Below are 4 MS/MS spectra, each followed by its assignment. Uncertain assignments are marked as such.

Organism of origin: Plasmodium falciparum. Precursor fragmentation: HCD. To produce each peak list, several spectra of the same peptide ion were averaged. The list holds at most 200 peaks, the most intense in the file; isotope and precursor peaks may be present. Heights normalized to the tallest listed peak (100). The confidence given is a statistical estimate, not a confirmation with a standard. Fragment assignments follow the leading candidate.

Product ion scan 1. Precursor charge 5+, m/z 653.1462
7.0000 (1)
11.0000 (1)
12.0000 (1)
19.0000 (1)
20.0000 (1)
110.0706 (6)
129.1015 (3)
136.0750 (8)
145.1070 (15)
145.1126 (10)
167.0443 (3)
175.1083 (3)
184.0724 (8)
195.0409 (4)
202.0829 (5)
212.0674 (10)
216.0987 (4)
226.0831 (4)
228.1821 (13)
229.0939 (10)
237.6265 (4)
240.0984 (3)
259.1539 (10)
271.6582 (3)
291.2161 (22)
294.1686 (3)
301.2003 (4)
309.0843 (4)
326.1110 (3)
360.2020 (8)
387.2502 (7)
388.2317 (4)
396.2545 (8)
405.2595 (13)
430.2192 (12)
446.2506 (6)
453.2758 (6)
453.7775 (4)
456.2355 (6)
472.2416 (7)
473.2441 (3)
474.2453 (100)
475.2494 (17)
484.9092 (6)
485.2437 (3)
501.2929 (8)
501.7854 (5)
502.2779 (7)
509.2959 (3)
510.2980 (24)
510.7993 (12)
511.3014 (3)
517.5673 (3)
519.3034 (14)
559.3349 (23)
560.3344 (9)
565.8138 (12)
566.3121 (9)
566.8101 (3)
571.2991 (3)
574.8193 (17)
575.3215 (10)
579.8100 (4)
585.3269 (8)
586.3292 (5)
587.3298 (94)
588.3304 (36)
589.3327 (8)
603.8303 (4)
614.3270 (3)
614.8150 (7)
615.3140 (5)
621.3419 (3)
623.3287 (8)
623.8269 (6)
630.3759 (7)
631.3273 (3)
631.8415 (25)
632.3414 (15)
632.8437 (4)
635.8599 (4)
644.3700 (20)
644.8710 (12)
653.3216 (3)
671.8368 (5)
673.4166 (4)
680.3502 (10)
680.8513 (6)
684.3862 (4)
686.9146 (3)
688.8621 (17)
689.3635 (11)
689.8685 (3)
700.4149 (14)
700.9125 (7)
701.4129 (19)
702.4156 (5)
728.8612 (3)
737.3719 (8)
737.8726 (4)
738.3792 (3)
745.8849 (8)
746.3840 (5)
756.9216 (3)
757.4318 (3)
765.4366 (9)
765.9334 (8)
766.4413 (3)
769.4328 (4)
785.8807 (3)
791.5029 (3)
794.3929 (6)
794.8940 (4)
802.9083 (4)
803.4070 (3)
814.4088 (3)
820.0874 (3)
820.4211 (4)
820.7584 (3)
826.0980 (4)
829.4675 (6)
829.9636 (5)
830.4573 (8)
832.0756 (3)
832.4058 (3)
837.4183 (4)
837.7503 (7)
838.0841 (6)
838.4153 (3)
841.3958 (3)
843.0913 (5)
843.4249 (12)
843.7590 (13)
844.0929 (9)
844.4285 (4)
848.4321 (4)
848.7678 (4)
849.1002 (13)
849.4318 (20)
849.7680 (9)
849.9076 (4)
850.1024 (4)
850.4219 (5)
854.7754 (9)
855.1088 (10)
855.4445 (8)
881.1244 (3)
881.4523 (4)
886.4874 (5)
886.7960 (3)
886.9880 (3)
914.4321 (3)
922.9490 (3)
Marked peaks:
m/z 474.25: b3
m/z 587.33: b4
m/z 588.33: internal-SNNK(itraq4)
m/z 631.84: y8²⁺
m/z 510.30: y6²⁺
m/z 559.33: a4
m/z 291.22: y1
m/z 644.37: b9²⁺
m/z 475.25: b3 isotope
m/z 688.86: y9²⁺
m/z 574.82: y7²⁺
m/z 632.34: y8²⁺ isotope
m/z 700.41: b5
m/z 519.30: y3
m/z 405.26: y2
m/z 644.87: b9²⁺ isotope
m/z 510.80: y6²⁺ isotope
m/z 565.81: y7-H2O²⁺
m/z 689.36: y9²⁺ isotope
m/z 229.09: internal-NN
m/z 855.11: y18³⁺ isotope
m/z 575.32: y7²⁺ isotope
m/z 259.15: b1
m/z 680.35: y9-NH3²⁺
m/z 145.11: whole tag
m/z 765.44: b11²⁺
m/z 854.78: y18³⁺
m/z 566.31: y7-H2O²⁺ isotope
m/z 560.33: a4 isotope
m/z 501.29: y3-H2O
m/z 623.33: y8-NH3²⁺
m/z 737.37: y10-NH3²⁺
m/z 830.46: b12²⁺ 2nd isotope
m/z 589.33: internal-SNNK(itraq4) isotope
m/z 360.20: b2
m/z 745.88: y10²⁺
m/z 855.44: y18³⁺ 2nd isotope
m/z 396.25: y4²⁺
m/z 765.93: b11²⁺ isotope
m/z 184.07: internal-SN-H2O
m/z 502.28: y3-NH3
m/z 387.25: y2-H2O
m/z 446.25: a3
m/z 794.39: y11-NH3²⁺
m/z 453.28: y5²⁺
m/z 680.85: y9-NH3²⁺ isotope
m/z 456.24: b3-H2O
m/z 623.83: y8-NH3²⁺ isotope
m/z 829.47: b12²⁺
m/z 202.08: internal-SN
m/z 501.79: y6-NH3²⁺
m/z 746.38: y10²⁺ isotope
m/z 829.96: b12²⁺ isotope
m/z 886.49: b13²⁺
m/z 388.23: y2-NH3
m/z 632.84: y8²⁺ 2nd isotope
m/z 794.89: y11-NH3²⁺ isotope
m/z 737.87: y10-NH3²⁺ isotope
m/z 453.78: y5²⁺ isotope
m/z 769.43: b6-H2O
m/z 216.10: internal-TN
m/z 802.91: y11²⁺
m/z 635.86: b9-NH3²⁺
m/z 886.99: b13²⁺ isotope
m/z 803.41: y11²⁺ isotope
m/z 738.38: y10-NH3²⁺ 2nd isotope
m/z 485.24: internal-IEQN
m/z 756.92: b11-NH3²⁺
m/z 791.50: y4
m/z 766.44: b11²⁺ 2nd isotope
m/z 566.81: y7-H2O²⁺ 2nd isotope
m/z 511.30: y6²⁺ 2nd isotope
m/z 922.95: y13-NH3²⁺
m/z 689.87: y9²⁺ 2nd isotope
m/z 757.43: b11-NH3²⁺ isotope
ID: (itraq4)-NTNILSNNK(itraq4)IEQNNNNENNK(itraq4)NNK(itraq4) (prob. 99%)
Monoisotopic mass: 3260.6945 Da
Order taken from the database: S6-K9, I10-E11

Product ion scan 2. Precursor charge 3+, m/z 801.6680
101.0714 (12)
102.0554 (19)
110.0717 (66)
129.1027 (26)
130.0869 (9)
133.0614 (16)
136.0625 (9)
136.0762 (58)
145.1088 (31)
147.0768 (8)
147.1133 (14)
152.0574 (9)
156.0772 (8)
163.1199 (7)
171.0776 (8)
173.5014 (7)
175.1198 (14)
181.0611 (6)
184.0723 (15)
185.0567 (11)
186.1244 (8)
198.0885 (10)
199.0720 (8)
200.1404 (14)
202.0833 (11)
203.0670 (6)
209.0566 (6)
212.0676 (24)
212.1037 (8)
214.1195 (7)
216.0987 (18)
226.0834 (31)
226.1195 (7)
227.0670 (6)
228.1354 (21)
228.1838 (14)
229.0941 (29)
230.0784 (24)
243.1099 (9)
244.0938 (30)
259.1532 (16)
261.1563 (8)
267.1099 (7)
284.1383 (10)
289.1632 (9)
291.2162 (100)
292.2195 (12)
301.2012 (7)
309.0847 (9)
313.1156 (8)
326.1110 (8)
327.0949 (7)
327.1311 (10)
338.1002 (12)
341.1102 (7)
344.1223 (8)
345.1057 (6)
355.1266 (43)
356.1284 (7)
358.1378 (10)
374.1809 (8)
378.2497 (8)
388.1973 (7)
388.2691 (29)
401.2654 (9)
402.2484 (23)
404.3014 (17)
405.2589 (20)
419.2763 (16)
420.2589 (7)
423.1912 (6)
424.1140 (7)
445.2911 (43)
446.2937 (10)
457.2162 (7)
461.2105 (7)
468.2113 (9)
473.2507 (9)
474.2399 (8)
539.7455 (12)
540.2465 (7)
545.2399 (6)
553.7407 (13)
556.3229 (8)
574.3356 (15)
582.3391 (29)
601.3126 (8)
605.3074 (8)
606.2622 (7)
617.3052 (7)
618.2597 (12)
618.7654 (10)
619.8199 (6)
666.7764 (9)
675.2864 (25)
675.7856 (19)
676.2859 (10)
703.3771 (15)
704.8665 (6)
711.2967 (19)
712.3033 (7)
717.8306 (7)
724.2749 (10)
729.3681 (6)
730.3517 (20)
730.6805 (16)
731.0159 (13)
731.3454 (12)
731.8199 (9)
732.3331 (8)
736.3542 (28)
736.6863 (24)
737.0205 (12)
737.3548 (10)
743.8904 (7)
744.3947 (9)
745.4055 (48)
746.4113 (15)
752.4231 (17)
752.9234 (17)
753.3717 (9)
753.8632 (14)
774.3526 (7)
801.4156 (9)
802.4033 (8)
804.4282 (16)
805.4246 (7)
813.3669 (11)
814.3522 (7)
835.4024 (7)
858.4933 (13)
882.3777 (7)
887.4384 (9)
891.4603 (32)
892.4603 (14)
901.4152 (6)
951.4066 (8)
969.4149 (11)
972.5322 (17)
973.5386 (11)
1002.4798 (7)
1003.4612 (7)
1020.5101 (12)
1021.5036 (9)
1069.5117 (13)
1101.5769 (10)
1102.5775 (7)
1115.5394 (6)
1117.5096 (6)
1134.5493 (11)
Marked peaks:
m/z 291.22: y1
m/z 110.07: H immonium
m/z 136.08: Y immonium
m/z 745.41: y4
m/z 145.11: whole tag
m/z 582.34: y3
m/z 402.25: y2-NH3
m/z 102.06: E immonium
m/z 972.53: y6
m/z 259.15: b1
m/z 419.28: y2
m/z 746.41: y4 isotope
m/z 858.49: y5
m/z 292.22: y1 isotope
m/z 101.07: Q immonium
m/z 813.37: b6-H3PO4
m/z 973.54: y6 isotope
m/z 724.27: b11-H3PO4²⁺
m/z 1101.58: y7
m/z 401.27: y2-H2O
m/z 457.22: b3-H3PO4
m/z 1102.58: y7 isotope
m/z 388.20: b2
m/z 619.82: y8²⁺
ID: (itraq4)-NES(ph)NQNSS(ph)HENIYYQK(itraq4) (prob. 45%); else (itraq4)-NES(ph)NQNS(ph)SHENIYYQK(itraq4) (prob. 45%)
The site of the modification is ambiguous.

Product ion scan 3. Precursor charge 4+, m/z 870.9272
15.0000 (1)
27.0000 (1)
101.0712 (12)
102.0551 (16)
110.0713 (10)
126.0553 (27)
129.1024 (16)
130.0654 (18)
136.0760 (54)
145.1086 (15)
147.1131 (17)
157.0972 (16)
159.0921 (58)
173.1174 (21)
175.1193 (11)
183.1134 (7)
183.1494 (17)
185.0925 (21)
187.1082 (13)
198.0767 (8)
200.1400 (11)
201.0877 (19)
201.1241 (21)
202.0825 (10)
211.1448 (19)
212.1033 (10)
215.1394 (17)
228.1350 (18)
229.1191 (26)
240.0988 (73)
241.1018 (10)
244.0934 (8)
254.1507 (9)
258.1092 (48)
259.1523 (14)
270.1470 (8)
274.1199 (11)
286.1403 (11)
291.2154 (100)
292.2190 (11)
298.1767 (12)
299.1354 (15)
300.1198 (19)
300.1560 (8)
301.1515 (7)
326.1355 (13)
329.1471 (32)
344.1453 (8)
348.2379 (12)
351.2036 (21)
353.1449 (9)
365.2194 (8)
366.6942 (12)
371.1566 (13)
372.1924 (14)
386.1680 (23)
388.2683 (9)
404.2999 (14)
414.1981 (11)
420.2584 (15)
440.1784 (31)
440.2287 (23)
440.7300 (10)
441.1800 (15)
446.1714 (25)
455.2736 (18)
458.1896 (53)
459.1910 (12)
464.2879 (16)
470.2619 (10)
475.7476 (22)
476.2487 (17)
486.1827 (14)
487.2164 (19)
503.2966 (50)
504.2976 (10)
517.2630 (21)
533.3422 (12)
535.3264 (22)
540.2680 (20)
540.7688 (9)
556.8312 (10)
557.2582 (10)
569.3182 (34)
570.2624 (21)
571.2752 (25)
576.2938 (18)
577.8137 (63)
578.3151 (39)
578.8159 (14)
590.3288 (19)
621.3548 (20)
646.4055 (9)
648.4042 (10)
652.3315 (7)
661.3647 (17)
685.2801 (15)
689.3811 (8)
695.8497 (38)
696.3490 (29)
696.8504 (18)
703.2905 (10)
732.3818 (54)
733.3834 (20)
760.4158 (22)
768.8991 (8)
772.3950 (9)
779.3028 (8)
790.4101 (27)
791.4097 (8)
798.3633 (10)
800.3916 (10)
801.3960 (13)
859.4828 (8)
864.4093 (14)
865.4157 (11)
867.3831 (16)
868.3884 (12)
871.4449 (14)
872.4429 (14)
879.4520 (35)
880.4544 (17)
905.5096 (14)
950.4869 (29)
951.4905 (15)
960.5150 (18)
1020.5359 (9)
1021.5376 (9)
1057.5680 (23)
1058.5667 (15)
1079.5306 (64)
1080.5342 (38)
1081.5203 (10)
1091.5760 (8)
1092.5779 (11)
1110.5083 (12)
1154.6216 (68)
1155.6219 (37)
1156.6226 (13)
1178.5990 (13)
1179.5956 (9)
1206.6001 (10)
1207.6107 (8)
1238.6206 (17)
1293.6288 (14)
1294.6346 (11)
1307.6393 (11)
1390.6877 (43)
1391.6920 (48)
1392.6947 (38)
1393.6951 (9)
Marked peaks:
m/z 291.22: y1
m/z 1154.62: y10
m/z 1079.53: b8
m/z 577.81: y10²⁺
m/z 732.38: b5
m/z 136.08: Y immonium
m/z 503.30: y3
m/z 578.32: y10²⁺ isotope
m/z 1080.53: b8 isotope
m/z 1155.62: y10 isotope
m/z 879.45: b6
m/z 569.32: b4
m/z 950.49: b7
m/z 790.41: y6
m/z 446.17: internal-PSNM(ox)
m/z 1057.57: y9
m/z 733.38: b5 isotope
m/z 590.33: y4
m/z 300.12: internal-DPS
m/z 455.27: b3
m/z 960.52: y8
m/z 661.36: y5
m/z 880.45: b6 isotope
m/z 102.06: E immonium
m/z 951.49: b7 isotope
m/z 145.11: whole tag
m/z 299.14: internal-PSN
m/z 1058.57: y9 isotope
m/z 259.15: b1
m/z 578.82: y10²⁺ 2nd isotope
m/z 1156.62: y10 2nd isotope
m/z 371.16: internal-ASPD
m/z 1178.60: b9
m/z 101.07: Q immonium
m/z 292.22: y1 isotope
m/z 1307.64: b10
m/z 800.39: y14²⁺
m/z 504.30: y3 isotope
m/z 470.26: internal-VEQI
m/z 1081.52: b8 2nd isotope
m/z 1179.60: b9 isotope
m/z 772.40: y6-H2O
m/z 365.22: internal-PPGI
m/z 791.41: y6 isotope
m/z 300.16: internal-AEV
ID: (itraq4)-NPVNYFAEVEQIAFDPSNM(ox)PPGIEASPDK(itraq4) (prob. 99%)
Monoisotopic mass: 3479.6799 Da
Order taken from the database: P2-V3, Q11-D15, P16-M19, G22-I23, P27-D28

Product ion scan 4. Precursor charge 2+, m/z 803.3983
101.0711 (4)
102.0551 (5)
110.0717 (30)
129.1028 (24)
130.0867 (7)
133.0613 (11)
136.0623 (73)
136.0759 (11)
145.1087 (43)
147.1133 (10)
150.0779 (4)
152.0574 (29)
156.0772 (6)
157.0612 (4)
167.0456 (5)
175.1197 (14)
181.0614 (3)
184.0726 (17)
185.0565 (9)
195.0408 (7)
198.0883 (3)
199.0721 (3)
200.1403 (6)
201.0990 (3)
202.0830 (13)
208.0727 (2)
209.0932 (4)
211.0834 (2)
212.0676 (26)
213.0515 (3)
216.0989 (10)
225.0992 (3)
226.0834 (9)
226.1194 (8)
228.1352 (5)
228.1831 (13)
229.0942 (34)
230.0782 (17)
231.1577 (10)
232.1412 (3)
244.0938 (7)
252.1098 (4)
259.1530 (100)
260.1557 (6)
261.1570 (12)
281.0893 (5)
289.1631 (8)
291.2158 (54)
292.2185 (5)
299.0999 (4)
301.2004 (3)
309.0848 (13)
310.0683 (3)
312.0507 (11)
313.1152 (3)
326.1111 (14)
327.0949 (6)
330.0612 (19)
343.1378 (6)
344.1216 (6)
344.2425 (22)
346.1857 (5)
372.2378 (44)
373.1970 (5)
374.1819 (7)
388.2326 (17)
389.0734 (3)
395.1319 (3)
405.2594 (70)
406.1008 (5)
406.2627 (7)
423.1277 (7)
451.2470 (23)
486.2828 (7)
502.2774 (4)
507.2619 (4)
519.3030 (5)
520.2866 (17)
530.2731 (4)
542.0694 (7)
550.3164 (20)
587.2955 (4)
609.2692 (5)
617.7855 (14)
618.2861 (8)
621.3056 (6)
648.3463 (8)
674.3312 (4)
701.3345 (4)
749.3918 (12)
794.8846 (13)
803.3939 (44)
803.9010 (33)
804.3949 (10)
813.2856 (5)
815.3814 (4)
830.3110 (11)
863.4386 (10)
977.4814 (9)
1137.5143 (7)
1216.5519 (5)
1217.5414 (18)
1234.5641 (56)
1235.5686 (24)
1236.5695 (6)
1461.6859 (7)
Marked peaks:
m/z 259.15: b1
m/z 405.26: y2
m/z 1234.56: y9
m/z 291.22: y1
m/z 803.39: precursor²⁺
m/z 372.24: b2
m/z 145.11: whole tag
m/z 803.90: precursor²⁺ isotope
m/z 1235.57: y9 isotope
m/z 344.24: a2
m/z 1217.54: y9-NH3
m/z 388.23: y2-NH3
m/z 520.29: y3
m/z 617.79: y9²⁺
m/z 794.88: precursor-NH3²⁺
m/z 749.39: y5
m/z 231.16: a1
m/z 804.39: precursor²⁺ 2nd isotope
m/z 863.44: y6
m/z 977.48: y7
m/z 618.29: y9²⁺ isotope
m/z 648.35: y4
m/z 406.26: y2 isotope
m/z 1137.51: y8
m/z 1236.57: y9 2nd isotope
m/z 260.16: b1 isotope
m/z 609.27: y9-NH3²⁺
m/z 1216.55: y9-H2O
m/z 292.22: y1 isotope
m/z 101.07: Q immonium
m/z 502.28: y3-H2O
m/z 674.33: y10²⁺
ID: (itraq4)-NIPC(cam)NNTQDNK(itraq4) (prob. 99%)
Monoisotopic mass: 1604.7820 Da
Order taken from the database: none